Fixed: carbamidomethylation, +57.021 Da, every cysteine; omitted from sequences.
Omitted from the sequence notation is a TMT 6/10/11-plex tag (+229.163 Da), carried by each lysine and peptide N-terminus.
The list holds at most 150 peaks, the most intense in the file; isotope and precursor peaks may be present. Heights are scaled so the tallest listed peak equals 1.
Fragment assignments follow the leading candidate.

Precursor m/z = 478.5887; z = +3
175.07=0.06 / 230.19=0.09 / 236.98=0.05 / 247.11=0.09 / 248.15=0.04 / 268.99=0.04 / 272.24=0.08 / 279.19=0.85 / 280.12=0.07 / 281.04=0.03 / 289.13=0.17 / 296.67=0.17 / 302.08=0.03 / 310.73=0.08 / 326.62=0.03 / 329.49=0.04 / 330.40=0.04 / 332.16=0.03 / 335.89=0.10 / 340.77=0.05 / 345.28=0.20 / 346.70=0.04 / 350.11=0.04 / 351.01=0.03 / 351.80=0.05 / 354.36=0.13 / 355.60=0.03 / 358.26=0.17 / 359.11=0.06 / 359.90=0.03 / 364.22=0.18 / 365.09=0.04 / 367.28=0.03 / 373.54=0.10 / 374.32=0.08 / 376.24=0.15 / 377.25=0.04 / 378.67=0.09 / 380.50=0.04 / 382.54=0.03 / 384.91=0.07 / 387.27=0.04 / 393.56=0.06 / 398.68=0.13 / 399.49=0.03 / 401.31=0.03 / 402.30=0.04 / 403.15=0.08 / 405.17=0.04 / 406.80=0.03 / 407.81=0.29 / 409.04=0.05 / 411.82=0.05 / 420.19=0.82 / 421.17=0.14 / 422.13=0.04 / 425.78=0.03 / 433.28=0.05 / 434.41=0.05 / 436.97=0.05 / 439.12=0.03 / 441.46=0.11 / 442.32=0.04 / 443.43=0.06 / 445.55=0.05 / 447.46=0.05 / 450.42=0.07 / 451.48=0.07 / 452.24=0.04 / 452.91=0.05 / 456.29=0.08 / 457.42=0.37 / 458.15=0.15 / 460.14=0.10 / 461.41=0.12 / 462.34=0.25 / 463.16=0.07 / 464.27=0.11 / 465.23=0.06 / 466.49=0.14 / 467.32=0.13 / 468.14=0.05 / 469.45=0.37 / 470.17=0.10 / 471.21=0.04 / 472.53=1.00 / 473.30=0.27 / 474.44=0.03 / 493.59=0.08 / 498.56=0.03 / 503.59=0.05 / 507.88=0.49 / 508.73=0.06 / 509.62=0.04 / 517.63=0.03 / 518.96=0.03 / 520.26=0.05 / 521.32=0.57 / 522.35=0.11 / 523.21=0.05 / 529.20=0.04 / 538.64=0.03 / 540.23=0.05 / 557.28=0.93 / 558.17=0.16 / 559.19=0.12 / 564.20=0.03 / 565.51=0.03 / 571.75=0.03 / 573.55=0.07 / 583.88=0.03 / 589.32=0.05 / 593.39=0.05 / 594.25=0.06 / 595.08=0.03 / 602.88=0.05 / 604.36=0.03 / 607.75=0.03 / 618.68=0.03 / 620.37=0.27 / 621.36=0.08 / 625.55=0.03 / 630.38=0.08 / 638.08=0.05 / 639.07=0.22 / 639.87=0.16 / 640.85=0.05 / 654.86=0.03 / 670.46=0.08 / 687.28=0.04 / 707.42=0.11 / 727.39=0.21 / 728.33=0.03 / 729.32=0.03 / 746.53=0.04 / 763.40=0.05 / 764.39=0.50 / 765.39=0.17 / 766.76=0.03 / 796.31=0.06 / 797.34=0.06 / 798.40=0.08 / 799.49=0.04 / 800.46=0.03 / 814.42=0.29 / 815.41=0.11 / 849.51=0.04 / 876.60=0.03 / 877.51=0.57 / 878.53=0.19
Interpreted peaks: 289.13: y2+ +NR, 420.19: y3+ +M, 557.28: y4+ +H, 279.19: y4++, 670.46: y5+ +L, 335.89: y5++, 727.39: y6+ +G, 364.22: y6++, 814.42: y7+ +S, 407.81: y7++, 457.42: y8++ +V, 358.26: b1+ +Q, 521.32: b2+ +Y, 620.37: b3+ +V, 707.42: b4+ +S, 764.39: b5+ +G, 877.51: b6+ +L, 507.88: b7++ +H, 630.38: b9++ +MN, 472.53: prec-H2O+++, 359.11: b1+ 13C, 421.17: y3+ 13C, 522.35: b2+ 13C, 558.17: y4+ 13C, 621.36: b3+ 13C, 728.33: y6+ 13C, 765.39: b5+ 13C, 815.41: y7+ 13C, 878.53: b6+ 13C
Assignment: QYVSGLHMNR, almost certain, 99%
Calculated mass: 1432.7448 Da
Error: -0.4 ppm
Bond coverage: 9 of 9
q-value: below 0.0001
Protein: Histamine H1 receptor (HRH1, P35367)
Protein positions: 400-409

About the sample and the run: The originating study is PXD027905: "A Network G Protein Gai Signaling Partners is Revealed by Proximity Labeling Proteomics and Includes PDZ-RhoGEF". organism=Homo sapiens. The protease here was trypsin. Measured on Orbitrap Fusion (CID). Fragment tolerance: 0.5 m/z.